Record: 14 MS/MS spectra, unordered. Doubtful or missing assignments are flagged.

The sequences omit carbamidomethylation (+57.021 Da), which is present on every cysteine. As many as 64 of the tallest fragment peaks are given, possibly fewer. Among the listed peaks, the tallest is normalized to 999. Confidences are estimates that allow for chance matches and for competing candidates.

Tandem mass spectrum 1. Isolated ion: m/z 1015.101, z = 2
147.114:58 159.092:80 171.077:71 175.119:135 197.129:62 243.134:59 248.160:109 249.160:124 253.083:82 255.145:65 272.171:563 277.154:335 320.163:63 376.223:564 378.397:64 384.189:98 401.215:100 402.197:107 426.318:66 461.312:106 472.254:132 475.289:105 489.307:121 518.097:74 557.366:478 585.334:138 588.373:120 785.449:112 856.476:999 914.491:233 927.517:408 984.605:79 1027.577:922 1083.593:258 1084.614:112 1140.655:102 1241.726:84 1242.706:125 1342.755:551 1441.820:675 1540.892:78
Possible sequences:
#1 YLVLVVTTLLESLIAEPR	0.99
Molecular formula: C95H161N21O27; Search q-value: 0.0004; Order not shown by the fragments: Y1-L2, S12-L13
Annotated peaks:
m/z 175.119: y1
m/z 272.171: y2
m/z 401.215: y3
m/z 472.254: y4
m/z 585.334: y5
m/z 785.449: y7
m/z 914.491: y8
m/z 1027.577: y9
m/z 1140.655: y10
m/z 1342.755: y12
m/z 1441.820: y13
m/z 1540.892: y14
m/z 277.154: b2
m/z 376.223: b3
m/z 489.307: b4
m/z 588.373: b5
m/z 255.145: y2-NH3
m/z 384.189: y3-NH3
m/z 984.605: b9-H2O
m/z 249.160: a2
m/z 461.312: a4
m/z 243.134: internal-LE

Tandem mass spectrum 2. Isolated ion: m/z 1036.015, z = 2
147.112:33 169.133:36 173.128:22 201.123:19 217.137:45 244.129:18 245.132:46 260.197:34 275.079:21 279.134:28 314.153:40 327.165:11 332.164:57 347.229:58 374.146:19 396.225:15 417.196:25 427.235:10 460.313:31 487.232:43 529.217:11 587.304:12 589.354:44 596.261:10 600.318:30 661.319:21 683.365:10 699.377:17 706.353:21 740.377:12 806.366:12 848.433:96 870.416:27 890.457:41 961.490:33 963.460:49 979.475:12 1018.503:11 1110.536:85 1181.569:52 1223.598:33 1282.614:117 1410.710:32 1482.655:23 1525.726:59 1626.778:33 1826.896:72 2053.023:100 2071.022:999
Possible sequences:
#1 LMSLTDKTAFDSGDELSIK	0.99
Molecular formula: C89H147N21O33S; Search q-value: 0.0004; Order not shown by the fragments: S12-D14
Annotated peaks:
m/z 147.112: y1
m/z 260.197: y2
m/z 347.229: y3
m/z 460.313: y4
m/z 589.354: y5
m/z 848.433: y8
m/z 963.460: y9
m/z 1110.536: y10
m/z 1181.569: y11
m/z 1282.614: y12
m/z 1410.710: y13
m/z 1525.726: y14
m/z 1626.778: y15
m/z 1826.896: y17
m/z 979.475: y18++
m/z 245.132: b2
m/z 332.164: b3
m/z 661.319: b6
m/z 890.457: b8
m/z 961.490: b9
m/z 1223.598: b11
m/z 806.366: b15++
m/z 314.153: b3-H2O
m/z 427.235: b4-H2O
m/z 217.137: a2
m/z 2071.022: precursor
m/z 173.128: internal-SL-CO
m/z 201.123: internal-SL
m/z 244.129: internal-DK
m/z 417.196: internal-SLTD

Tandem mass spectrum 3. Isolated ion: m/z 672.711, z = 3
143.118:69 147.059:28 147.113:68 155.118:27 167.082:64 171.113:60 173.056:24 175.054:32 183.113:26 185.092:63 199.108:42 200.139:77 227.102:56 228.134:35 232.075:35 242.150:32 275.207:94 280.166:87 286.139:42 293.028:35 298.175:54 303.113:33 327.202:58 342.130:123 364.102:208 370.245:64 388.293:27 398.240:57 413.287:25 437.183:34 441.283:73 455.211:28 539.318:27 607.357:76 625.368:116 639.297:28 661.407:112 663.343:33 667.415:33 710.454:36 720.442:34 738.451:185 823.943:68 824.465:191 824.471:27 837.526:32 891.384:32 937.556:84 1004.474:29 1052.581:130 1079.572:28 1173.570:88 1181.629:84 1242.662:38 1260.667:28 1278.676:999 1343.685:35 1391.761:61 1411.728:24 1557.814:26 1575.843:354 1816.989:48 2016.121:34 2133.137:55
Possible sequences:
#1 AKGLAPSLPEDLYCLIKK	0.99
Molecular formula: C92H154N22O26S; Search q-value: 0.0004; Order not shown by the fragments: A1-K2, G3-L4, P6-S7, C14-L15
Annotated peaks:
m/z 147.113: y1
m/z 275.207: y2
m/z 388.293: y3
m/z 661.407: y5
m/z 824.471: y6
m/z 937.556: y7
m/z 1052.581: y8
m/z 1181.629: y9
m/z 1278.676: y10
m/z 1391.761: y11
m/z 1575.843: y13
m/z 823.943: y14++
m/z 1816.989: y16
m/z 200.139: b2
m/z 370.245: b4
m/z 441.283: b5
m/z 625.368: b7
m/z 738.451: b8
m/z 1079.572: b11
m/z 1260.667: y10-H2O
m/z 183.113: b2-NH3
m/z 607.357: b7-H2O
m/z 720.442: b8-H2O
m/z 413.287: a5
m/z 710.454: a8
m/z 2016.121: precursor
m/z 143.118: internal-GL-CO
m/z 167.082: internal-PS-H2O
m/z 171.113: internal-GL
m/z 185.092: internal-PS
m/z 199.108: internal-PE-CO
m/z 227.102: internal-PE
m/z 242.150: internal-GLA
m/z 280.166: internal-PSL-H2O
m/z 298.175: internal-PSL
m/z 342.130: internal-PED
m/z 437.183: internal-LYC
m/z 455.211: internal-LPED
m/z 639.297: internal-PSLPED

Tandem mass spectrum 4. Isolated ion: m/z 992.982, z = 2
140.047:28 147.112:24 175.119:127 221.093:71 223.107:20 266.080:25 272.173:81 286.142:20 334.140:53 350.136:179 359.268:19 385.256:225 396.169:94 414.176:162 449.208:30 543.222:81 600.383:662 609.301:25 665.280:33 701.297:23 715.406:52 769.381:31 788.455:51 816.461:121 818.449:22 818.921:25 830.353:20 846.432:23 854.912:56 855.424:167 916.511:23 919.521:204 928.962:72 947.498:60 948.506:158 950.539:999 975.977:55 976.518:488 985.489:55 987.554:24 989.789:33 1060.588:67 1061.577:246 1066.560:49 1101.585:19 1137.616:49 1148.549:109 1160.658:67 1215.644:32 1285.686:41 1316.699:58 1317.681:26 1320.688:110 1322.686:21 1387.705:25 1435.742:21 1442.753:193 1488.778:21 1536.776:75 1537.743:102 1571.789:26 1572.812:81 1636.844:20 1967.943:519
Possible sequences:
#1 EFHEGTFAFPYRDQLK	0.90
Molecular formula: C93H129N23O26; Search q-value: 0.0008; Order not shown by the fragments: E1-F2, G5-T6, F9-L15
Annotated peaks:
m/z 147.112: y1
m/z 1066.560: y8
m/z 1137.616: y9
m/z 1442.753: y12
m/z 1571.789: y13
m/z 854.912: y14++
m/z 414.176: b3
m/z 543.222: b4
m/z 701.297: b6
m/z 396.169: b3-H2O
m/z 830.353: b7-H2O
Likely co-fragmented peptide: YGEVTDCVLMTDPVTKR, 2+, precursor 992.48. Ions: y1 175.119, b2 221.093, b3 350.136, b4 449.208, y5 600.383, b6 665.280, y7 816.461, y8 947.498, y9 1060.588

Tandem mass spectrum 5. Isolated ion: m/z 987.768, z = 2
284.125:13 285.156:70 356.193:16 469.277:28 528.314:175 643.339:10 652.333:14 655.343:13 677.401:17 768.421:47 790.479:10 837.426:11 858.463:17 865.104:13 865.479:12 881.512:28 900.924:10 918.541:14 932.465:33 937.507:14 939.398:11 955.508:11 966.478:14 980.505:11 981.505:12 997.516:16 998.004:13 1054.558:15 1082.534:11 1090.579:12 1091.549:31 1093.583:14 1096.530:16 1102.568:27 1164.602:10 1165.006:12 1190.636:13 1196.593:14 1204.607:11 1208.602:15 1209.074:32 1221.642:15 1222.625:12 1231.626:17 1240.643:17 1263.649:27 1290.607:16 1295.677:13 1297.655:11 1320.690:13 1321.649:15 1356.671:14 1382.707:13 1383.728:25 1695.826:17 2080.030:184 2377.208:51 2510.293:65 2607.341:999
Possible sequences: no confident match

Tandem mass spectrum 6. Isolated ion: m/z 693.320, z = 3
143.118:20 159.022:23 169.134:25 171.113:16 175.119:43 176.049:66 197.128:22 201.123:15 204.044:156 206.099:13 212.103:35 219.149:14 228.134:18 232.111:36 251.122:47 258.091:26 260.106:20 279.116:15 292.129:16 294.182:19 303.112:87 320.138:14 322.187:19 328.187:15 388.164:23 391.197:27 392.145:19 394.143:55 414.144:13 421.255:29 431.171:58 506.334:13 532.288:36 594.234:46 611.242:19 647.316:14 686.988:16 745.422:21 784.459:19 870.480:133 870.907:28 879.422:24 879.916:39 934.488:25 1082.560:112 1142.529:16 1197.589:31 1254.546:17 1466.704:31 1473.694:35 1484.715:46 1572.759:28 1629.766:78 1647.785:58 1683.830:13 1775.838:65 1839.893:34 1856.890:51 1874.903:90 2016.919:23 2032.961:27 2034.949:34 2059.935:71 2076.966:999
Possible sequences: none found

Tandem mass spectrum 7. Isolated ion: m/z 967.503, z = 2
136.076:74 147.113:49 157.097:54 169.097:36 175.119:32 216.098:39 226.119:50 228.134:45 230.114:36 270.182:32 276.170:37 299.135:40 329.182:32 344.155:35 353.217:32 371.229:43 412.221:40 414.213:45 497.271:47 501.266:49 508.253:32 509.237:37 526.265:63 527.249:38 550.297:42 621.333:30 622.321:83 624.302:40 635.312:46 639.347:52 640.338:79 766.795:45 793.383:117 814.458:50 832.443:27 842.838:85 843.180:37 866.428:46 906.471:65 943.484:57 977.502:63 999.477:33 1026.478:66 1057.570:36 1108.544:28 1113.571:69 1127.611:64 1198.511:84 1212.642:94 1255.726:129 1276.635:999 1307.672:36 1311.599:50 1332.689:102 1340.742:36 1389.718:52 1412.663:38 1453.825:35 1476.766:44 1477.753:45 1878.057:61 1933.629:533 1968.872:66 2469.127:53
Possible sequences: no confident match

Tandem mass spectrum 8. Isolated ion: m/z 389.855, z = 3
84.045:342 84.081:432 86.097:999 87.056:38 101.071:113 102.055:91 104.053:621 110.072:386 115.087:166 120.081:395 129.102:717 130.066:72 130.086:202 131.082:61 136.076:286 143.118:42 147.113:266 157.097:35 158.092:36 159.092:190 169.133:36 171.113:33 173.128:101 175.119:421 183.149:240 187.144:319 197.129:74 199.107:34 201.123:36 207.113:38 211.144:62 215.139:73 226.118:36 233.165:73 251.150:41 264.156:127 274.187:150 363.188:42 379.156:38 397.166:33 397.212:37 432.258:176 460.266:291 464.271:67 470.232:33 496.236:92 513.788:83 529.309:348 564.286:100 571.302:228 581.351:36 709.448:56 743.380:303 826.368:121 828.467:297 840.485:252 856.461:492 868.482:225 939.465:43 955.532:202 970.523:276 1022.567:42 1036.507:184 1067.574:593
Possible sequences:
#1 MPLYEHYSK	0.50
Annotated peaks:
m/z 147.113: y1
m/z 397.212: y3
m/z 199.107: y3++
m/z 826.368: y6
m/z 939.465: y7
m/z 470.232: y7++
m/z 1036.507: y8
m/z 129.102: y1-H2O
m/z 130.086: y1-NH3
m/z 84.045: Imm-E-H2O
m/z 84.081: Imm-K-NH3
m/z 86.097: Imm-L/I
m/z 102.055: Imm-E
m/z 104.053: Imm-M
m/z 110.072: Imm-H
m/z 136.076: Imm-Y

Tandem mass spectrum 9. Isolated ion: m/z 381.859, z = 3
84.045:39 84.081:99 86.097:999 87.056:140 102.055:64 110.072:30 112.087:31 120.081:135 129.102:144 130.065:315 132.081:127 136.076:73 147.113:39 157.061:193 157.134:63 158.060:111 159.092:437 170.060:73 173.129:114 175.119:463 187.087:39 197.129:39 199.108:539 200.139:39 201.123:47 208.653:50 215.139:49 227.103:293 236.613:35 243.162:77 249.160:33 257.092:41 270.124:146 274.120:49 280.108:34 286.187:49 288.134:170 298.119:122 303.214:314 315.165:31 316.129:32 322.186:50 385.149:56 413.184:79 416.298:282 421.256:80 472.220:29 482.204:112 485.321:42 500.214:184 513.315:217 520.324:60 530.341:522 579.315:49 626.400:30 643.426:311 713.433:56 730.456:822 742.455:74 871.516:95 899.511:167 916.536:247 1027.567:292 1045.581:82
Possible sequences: unknown

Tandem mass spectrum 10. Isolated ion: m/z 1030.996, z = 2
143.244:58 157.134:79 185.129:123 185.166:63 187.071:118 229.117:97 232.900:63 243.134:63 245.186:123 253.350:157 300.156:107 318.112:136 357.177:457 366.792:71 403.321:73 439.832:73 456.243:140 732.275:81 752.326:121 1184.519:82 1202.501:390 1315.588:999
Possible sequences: unidentified

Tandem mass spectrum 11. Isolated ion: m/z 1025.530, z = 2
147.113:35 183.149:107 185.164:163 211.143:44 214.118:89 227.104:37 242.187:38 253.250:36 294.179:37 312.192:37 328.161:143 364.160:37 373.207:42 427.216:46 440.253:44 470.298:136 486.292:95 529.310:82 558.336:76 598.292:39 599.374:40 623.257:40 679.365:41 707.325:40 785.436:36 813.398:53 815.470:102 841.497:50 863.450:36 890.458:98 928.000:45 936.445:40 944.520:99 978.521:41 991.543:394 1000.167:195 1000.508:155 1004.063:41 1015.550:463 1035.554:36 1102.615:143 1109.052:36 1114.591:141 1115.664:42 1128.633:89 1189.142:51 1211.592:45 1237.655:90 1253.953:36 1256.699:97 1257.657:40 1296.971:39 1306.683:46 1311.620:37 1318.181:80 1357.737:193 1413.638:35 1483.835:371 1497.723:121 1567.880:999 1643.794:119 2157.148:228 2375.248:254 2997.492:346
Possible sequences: no peptide assigned

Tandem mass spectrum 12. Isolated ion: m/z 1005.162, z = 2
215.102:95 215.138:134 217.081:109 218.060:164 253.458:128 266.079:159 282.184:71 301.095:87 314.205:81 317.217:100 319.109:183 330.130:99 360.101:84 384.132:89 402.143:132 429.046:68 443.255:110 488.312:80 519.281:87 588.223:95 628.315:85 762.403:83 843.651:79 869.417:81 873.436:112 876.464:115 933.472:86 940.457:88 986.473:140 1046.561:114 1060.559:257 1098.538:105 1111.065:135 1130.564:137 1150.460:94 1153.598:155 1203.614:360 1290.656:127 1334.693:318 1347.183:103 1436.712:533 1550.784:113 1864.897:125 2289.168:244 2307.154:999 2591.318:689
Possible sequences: no confident match

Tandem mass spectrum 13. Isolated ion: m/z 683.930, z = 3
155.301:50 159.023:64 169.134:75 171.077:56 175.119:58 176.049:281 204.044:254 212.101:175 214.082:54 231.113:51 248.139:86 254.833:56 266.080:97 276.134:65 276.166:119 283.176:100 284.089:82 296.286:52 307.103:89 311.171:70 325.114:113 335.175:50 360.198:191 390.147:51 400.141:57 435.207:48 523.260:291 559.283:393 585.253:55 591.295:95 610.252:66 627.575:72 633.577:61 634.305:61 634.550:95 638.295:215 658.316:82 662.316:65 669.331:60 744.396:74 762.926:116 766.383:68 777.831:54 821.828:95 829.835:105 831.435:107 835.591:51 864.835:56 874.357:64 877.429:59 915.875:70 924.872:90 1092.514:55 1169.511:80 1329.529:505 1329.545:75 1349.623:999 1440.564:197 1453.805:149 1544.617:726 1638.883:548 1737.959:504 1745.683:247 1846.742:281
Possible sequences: unknown

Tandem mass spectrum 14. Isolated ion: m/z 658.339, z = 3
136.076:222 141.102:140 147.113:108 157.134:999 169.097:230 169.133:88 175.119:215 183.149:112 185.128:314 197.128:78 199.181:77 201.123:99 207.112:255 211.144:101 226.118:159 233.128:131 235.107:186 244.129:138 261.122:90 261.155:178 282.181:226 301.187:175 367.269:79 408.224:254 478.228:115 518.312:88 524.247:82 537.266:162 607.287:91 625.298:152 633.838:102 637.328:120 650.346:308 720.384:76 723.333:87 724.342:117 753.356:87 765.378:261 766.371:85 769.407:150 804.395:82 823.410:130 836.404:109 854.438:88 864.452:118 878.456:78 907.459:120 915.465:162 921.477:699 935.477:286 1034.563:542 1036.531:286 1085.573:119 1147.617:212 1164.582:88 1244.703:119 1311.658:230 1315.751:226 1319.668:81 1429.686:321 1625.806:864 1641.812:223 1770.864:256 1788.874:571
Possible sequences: no peptide assigned

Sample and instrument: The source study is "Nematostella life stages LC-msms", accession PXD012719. Sample source (organism): Nematostella vectensis. The peptides result from digestion with trypsin. The instrument in this experiment was Q Exactive. Fragment m/z values are singly charged equivalents where a charge could be assigned, and as recorded otherwise.